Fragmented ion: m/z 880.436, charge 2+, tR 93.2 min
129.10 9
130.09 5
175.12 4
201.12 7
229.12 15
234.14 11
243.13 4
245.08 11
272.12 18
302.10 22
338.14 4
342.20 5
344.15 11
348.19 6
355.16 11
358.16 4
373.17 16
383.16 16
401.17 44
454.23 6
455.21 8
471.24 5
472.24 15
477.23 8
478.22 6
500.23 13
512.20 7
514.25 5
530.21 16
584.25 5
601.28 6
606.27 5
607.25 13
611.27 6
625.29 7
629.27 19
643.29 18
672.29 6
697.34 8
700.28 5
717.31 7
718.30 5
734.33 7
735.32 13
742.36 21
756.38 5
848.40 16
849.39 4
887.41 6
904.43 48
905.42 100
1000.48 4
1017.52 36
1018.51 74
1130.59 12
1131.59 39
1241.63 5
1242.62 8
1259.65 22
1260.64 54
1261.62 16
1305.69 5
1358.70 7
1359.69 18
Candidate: VGDEVEIIGLQ[Deamidated]EENSK [0.60]; else VGDEVEIIGLQEEN[Deamidated]SK [0.25]
Positional isomers that this scan does not fully resolve.
Protein: Elongation factor Tu (tuf, A0ABN3ZL50)
Protein positions: 240-255
Interpreted peaks for the first candidate: a(2) at 129.10, y(1)-NH3 at 130.09, EV-CO internal at 201.12, EV internal at 229.12, y(2) at 234.14, EI internal at 243.13, DE internal at 245.08, b(3) at 272.12, GDE internal at 302.10, VEI internal at 342.20, DEV internal at 344.15, y(3) at 348.19, a(4) at 373.17, b(4)-H2O at 383.16, b(4) at 401.17, EVEI internal at 471.24, a(5) at 472.24, y(4) at 477.23, b(5) at 500.23, a(6) at 601.28, y(5) at 606.27, b(6)-H2O at 611.27, b(6) at 629.27, y(6)-H2O at 717.31, y(6)-NH3 at 718.30, y(6) at 735.32, b(7) at 742.36, y(7) at 848.40, y(8)-H2O at 887.41, y(8) at 905.42, y(9)-H2O at 1000.48, y(9) at 1018.51, y(10) at 1131.59, y(11)-H2O at 1242.62, y(11) at 1260.64, y(12) at 1359.69

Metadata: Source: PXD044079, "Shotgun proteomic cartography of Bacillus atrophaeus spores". Sample from Bacillus atrophaeus ATCC 9372. The sample: strain: ATCC 9372; material: spores; extract: SDS-PAGE single band, trypsin digest. Proteins were digested with trypsin. The mass spectrometer was Q Exactive HF.